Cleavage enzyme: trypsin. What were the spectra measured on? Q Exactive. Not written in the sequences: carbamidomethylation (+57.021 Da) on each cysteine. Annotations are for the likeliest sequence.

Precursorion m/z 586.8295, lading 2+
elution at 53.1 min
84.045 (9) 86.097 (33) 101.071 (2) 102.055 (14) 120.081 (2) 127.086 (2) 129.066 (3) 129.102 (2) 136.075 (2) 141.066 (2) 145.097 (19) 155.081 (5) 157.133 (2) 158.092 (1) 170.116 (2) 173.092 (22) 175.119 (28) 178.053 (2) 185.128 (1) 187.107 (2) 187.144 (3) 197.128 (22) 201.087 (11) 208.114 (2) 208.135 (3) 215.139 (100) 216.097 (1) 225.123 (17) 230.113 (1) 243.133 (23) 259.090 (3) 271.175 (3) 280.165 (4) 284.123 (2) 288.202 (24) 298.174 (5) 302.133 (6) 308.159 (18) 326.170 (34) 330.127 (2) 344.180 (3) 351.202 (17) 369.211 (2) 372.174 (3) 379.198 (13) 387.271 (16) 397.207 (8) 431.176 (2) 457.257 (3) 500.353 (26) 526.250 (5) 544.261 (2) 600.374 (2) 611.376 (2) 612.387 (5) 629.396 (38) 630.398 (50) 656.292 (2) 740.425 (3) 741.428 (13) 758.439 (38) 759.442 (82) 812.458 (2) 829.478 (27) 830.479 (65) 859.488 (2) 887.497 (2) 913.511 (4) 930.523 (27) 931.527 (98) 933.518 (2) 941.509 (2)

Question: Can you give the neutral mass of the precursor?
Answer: Take the m/z, subtract 1.00728, multiply what remains by 2, and you get 1171.644 Da.

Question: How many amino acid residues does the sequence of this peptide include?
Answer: It has 10 residues.

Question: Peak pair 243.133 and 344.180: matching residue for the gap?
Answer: The residue matching the gap of 101.047 is threonine (T), residue mass 101.048.

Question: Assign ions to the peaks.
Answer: 84.045 is imm E-H2O; 86.097 is imm L/I; 102.055 is a1; 145.097 is internal-TA-CO; 155.081 is internal-TA-H2O; 158.092 is y1-NH3; 173.092 is internal-TA; 175.119 is y1; 201.087 is internal-AE; 215.139 is a2; 225.123 is b2-H2O; 243.133 is b2; 259.090 is internal-EE; 271.175 is y2-NH3; 284.123 is internal-TAE-H2O; 288.202 is y2; 302.133 is internal-TAE; 326.170 is b3-H2O; 330.127 is internal-AEE; 344.180 is b3; 372.174 is internal-EEL; 387.271 is y3; 397.207 is b4-H2O; 431.176 is internal-TAEE; 457.257 is y8-NH3^2+; 500.353 is y4; 526.250 is b5-H2O; 544.261 is b5; 629.396 is y5; 740.425 is y6-H2O; 758.439 is y6; 829.478 is y7; 930.523 is y8

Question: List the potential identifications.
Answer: ELTAEELVLR (0.99)

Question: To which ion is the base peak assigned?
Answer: What appears at m/z 215.139 is a2, namely the first 2 residues (EL), charge 1+, minus CO.